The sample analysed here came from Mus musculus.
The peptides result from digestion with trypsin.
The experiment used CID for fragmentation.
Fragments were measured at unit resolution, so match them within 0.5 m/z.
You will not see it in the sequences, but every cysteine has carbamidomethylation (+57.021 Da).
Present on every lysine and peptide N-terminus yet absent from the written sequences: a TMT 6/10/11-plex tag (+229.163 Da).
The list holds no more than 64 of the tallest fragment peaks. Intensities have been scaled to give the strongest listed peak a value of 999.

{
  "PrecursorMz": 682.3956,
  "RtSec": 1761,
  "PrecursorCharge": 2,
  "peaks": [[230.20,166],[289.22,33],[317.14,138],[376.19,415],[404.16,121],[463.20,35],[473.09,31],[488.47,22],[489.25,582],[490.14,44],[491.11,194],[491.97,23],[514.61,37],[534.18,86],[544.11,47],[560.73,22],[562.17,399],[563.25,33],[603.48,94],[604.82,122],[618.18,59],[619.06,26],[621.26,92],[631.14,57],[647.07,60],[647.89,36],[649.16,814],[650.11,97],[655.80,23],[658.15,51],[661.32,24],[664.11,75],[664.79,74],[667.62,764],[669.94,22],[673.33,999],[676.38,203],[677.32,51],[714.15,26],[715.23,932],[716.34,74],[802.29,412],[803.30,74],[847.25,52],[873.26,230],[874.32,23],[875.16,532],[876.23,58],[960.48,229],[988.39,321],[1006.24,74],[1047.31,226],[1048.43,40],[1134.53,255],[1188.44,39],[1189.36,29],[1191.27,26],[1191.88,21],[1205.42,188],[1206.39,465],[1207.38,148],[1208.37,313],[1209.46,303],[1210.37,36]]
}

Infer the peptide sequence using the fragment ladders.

The precursor sits at m/z 682.3956 with charge 2+, so the neutral mass is 1362.777 Da.

y fragments, read from the C-terminus, starting with one water and one proton (19.018):
y2 489.25: +470.23 = a gap that may be K(+229.16) + L/I (this step gives no order)
y3 618.18: +128.93 = E
y4 715.23: +97.05 = P
y5 802.29: +87.06 = S
y6 873.26: +70.97 = A
y7 960.48: +87.22 = S
y8 1047.31: +86.83 = S
Delta mass, final y ion to intact peptide (MH+): 316.47 = S with the terminal +229.16

b series, N-terminal residue first, counted from a proton (1.007):
b1 317.14: +316.13 = S with the terminal +229.16
b2 404.16: +87.02 = S
b3 491.11: +86.95 = S
b4 562.17: +71.06 = A
b5 649.16: +86.99 = S
b7 875.16: +226.00 = a gap that may be E + P, or L/I + L/I (this step gives no order)
b8 988.39: +113.23 = L/I
Taking water and the last b ion from MH+ leaves 357.38 = K(+229.16)

The sequence assigned to this spectrum is SSSASPELK, and its computed mass is 1362.776 Da. The masses do not tell L from I, so that choice is not read from the ladders.

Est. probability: 0.99
Annotated peaks: 289.22 a1 | 317.14 b1 | 376.19 y1 or a2 | 404.16 b2 | 463.20 a3 | 473.09 b3-H2O | 489.25 y2 | 490.14 y2 M+1 | 491.11 b3 | 491.97 b3 M+1 | 534.18 a4 | 544.11 b4-H2O | 562.17 b4 | 563.25 b4 M+1 | 618.18 y3 | 619.06 y3 M+1 | 621.26 a5 | 631.14 b5-H2O | 649.16 b5 | 650.11 b5 M+1 | 673.33 precursor-H2O++ | 715.23 y4 | 716.34 y4 M+1 | 802.29 y5 | 803.30 y5 M+1 | 847.25 a7 | 873.26 y6 | 874.32 y6 M+1 | 875.16 b7 | 876.23 b7 M+1 | 960.48 y7 | 988.39 b8 | 1047.31 y8 | 1048.43 y8 M+1